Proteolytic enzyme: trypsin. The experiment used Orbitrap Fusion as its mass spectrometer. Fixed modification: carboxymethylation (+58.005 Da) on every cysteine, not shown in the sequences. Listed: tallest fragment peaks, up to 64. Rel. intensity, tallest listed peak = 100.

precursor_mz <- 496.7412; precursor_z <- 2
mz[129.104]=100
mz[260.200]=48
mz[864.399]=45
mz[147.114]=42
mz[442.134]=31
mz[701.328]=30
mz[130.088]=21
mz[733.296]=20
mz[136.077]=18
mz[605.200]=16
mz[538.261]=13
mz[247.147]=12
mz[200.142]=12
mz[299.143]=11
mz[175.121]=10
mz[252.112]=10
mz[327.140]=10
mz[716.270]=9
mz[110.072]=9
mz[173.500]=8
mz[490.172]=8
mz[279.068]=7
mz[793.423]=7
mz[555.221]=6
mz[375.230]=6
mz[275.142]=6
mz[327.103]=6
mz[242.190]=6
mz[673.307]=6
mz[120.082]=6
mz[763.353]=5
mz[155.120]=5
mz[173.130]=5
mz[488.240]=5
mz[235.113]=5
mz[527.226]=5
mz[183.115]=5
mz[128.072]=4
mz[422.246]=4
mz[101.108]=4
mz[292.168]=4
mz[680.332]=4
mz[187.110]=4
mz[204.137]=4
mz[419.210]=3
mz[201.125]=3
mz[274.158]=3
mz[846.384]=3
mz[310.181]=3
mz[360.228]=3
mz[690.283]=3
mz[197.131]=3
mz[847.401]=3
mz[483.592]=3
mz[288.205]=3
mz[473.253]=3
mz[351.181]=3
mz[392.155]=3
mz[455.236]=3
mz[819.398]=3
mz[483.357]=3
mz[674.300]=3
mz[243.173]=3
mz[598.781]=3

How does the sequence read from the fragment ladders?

Since the precursor at m/z 496.7412 has charge 2+, its neutral mass is 991.468 Da.

y-ion ladder, read starting at the C-terminus, from H2O plus a proton (19.018):
y1 147.114: +128.096 = K
y2 260.200: +113.086 = L/I
y3 375.230: +115.030 = D
y4 538.261: +163.031 = M(+31.99)
y5 701.328: +163.067 = Y
y6 864.399: +163.071 = Y
Subtracting the last y ion from MH+: 128.08 = K

With a proton (1.007) as the starting point, the b ladder from the N-terminus reads:
b2 292.168: +291.161 = possibly K + Y
b3 455.236: +163.068 = Y
b5 733.296: +278.060 = possibly M + M(+15.99)
b6 846.384: +113.088 = L/I
From the end of the b ladder to the whole peptide (MH+, less water): 128.08 = K

The match is the peptide KYYM[Dioxidation]DLK. Its calculated mass is 991.468 Da. The ladders do not distinguish L from I.

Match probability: 0.90
Assignments: a1 at 101.108, y1-H2O at 129.104, y1-NH3 at 130.088, immonium Y at 136.077, y1 at 147.114, y2-H2O at 242.190, y2-NH3 at 243.173, y2 at 260.200, b2-H2O at 274.158, b2-NH3 at 275.142, b2 at 292.168, y3 at 375.230, M[Dioxidation]DL internal at 392.155, YM[Dioxidation]D internal at 442.134, b3 at 455.236, precursor-NH3++ at 488.240, YYM[Dioxidation] internal at 490.172, y4 at 538.261, YM[Dioxidation]DL internal at 555.221, YYM[Dioxidation]D internal at 605.200, y5 at 701.328, b5-NH3 at 716.270, b5 at 733.296, b6 at 846.384, y6 at 864.399